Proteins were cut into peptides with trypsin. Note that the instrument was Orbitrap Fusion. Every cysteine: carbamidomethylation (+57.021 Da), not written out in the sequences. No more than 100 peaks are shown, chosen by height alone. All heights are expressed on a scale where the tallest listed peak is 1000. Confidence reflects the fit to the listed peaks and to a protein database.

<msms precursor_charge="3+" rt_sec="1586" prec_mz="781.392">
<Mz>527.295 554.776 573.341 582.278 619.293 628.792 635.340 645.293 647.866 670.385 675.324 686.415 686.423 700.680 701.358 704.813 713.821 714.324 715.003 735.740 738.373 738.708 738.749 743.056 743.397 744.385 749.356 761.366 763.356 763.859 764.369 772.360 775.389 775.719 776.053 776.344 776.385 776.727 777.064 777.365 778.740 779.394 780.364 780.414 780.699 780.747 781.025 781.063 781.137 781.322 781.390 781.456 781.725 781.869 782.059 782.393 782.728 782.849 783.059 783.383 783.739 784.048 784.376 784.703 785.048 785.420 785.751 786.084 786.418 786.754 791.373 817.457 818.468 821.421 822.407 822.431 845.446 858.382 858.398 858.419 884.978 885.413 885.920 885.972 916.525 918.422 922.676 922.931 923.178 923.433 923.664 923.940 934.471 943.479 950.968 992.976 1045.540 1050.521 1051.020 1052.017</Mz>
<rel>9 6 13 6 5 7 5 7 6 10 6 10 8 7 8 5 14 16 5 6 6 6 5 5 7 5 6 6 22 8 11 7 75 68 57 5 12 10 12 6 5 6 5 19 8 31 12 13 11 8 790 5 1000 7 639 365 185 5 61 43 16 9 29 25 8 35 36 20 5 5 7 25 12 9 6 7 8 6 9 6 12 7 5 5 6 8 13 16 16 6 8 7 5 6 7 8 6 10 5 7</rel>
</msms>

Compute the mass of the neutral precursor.
2341.154 Da [(m/z − 1.00728) × 3].

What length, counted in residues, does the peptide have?
20 residues in total.

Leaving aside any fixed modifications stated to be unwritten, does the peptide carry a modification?
No, none.

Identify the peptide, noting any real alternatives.
ELSEDKKENSEHVMLVDLAR
P(correct): 99%
Other candidates: -

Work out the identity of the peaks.
527.295 [y_9 2+]; 573.341 [y_5]; 635.340 [y_11 2+]; 645.293 [b_11 2+]; 686.423 [y_6]; 700.680 [y_18 3+]; 704.813 [b_12-H2O 2+]; 713.821 [b_12 2+]; 714.324 [b_12 2+ iso1]; 738.373 [y_19 3+]; 738.708 [y_19 3+ iso1]; 763.356 [b_13 2+]; 763.859 [b_13 2+ iso1]; 775.389 [precursor-H2O 3+]; 775.719 [precursor-H2O 3+ iso1]; 776.053 [precursor-H2O 3+ iso2]; 776.385 [precursor-H2O 3+ iso3]; 781.390 [precursor 3+]; 781.725 [precursor 3+ iso1]; 782.059 [precursor 3+ iso2]; 782.393 [precursor 3+ iso3]; 817.457 [y_7]; 884.978 [y_15 2+]; 885.413 [b_15 2+]; 885.920 [b_15 2+ iso1]; 916.525 [y_8]; 1050.521 [y_18 2+]; 1051.020 [y_18 2+ iso1]